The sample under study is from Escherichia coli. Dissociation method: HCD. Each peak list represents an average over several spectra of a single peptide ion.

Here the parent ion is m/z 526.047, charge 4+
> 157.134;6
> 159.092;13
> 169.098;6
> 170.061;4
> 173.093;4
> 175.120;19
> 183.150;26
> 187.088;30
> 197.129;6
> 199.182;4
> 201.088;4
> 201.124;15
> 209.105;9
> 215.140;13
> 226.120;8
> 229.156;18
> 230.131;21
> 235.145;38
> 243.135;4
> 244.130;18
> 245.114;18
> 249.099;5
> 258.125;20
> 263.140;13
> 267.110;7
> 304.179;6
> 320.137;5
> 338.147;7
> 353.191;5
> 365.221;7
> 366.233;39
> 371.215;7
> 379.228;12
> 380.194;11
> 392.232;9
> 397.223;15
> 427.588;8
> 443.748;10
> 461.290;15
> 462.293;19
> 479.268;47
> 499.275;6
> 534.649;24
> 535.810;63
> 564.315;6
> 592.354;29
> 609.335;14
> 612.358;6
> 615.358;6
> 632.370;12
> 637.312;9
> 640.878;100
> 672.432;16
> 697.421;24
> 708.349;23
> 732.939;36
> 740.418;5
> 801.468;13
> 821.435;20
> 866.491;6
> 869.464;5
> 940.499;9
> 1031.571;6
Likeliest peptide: AWLEHALPLIAEQLQGRR
Certainty: high
Close rivals: none found
Modified residues: none
Formula: C95H153N29O25
Calculated mass: 2100.1592 Da
Matched intensity: 62%
Cleavages seen: 11 of 17
Source protein: Peptidase E (pepE, P0A7C6)
Order not fixed by the main ion series: A1-W2, L3-E4, Q13-R17
Identified fragments: 159.092 -> immonium W | 173.093 -> internal-AE-CO | 175.120 -> y(1) | 201.088 -> internal-AE | 209.105 -> internal-HA | 215.140 -> internal-LE-CO | 230.131 -> a(2) | 243.135 -> internal-LE | 249.099 -> internal-EH-H2O | 258.125 -> b(2) | 267.110 -> internal-EH | 320.137 -> internal-EHA-H2O | 338.147 -> internal-EHA | 379.228 -> y(6)++ | 380.194 -> internal-LEH | 427.588 -> y(11)+++ | 443.748 -> y(7)++ | 479.268 -> y(8)++ | 499.275 -> y(4)-NH3 | 534.649 -> y(14)+++ | 535.810 -> y(9)++ | 592.354 -> y(10)++ | 612.358 -> y(5)-NH3 | 615.358 -> y(16)+++ | 632.370 -> y(11)-NH3++ | 637.312 -> b(5) | 640.878 -> y(11)++ | 697.421 -> y(12)++ | 708.349 -> b(6) | 732.939 -> y(13)++ | 740.418 -> y(6)-NH3 | 801.468 -> y(14)++ | 821.435 -> b(7) | 869.464 -> y(7)-NH3 | 940.499 -> y(8)-NH3 | 1031.571 -> b(9)